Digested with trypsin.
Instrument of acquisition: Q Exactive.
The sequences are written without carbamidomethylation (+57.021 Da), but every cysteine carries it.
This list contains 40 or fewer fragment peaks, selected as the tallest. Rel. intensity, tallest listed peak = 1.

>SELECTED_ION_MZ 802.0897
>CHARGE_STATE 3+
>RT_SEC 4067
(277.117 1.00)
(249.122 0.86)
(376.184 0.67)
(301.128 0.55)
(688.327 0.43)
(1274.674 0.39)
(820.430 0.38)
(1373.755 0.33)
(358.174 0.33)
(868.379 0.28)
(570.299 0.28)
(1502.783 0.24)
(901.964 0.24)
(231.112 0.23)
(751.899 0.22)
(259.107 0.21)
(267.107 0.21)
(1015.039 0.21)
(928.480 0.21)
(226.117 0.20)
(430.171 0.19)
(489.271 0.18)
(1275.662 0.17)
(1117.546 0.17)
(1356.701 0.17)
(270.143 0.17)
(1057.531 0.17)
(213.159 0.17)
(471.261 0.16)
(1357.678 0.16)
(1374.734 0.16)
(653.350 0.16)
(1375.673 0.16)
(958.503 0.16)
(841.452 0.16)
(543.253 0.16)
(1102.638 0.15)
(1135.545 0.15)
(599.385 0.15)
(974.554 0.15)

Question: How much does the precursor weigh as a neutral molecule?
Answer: Evaluating 3 × (m/z − 1.00728) gives 2403.247 Da.

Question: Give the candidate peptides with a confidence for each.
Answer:
1. EFVLIYHEVGDEAFRPLNKK: very strong

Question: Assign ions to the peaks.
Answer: int(VL) 213.159 | a2 249.122 | b2-H2O 259.107 | int(HE) 267.107 | b2 277.117 | int(YH) 301.128 | b3-H2O 358.174 | b3 376.184 | int(YHE) 430.171 | b4-H2O 471.261 | b4 489.271 | int(IYHE) 543.253 | y5 599.385 | y13^2 751.899 | y14^2 820.430 | y15^2 901.964 | y16^2 958.503 | y17^2 1015.039 | y9 1102.638 | y11 1274.674 | y12-NH3 1356.701 | y12 1373.755 | y13 1502.783

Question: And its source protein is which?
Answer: Plastocyanin-like domain-containing protein (NITMOv2_3660, A0A0K2GHG0), residues 337 to 356.

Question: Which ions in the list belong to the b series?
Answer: b2, b3 and b4.

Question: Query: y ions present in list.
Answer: y5, y9, y11, y12, y13, y14, y15, y16 and y17.